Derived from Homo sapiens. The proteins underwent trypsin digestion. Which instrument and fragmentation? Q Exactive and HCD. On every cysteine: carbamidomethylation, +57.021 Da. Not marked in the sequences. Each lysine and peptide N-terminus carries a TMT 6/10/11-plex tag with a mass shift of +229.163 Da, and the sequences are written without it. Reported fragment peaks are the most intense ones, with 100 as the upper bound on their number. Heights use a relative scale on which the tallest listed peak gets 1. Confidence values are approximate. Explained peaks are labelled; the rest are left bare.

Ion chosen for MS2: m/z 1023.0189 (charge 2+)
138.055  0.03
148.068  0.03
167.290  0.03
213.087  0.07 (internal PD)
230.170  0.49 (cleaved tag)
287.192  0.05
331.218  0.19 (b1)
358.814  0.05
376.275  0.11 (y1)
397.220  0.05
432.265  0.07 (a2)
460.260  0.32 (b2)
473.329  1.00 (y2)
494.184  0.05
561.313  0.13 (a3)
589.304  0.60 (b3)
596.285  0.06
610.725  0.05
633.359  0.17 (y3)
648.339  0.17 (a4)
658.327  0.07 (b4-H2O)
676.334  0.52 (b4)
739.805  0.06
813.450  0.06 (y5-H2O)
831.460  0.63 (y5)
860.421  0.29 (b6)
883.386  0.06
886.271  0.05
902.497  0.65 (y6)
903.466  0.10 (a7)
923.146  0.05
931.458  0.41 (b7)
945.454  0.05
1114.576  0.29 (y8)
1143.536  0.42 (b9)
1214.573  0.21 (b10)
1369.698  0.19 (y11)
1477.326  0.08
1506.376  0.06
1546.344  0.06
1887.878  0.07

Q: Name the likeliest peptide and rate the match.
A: TEESPSAPDAPTCPK (99%)

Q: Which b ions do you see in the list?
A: b1, b2, b3, b4, b6, b7, b9 and b10.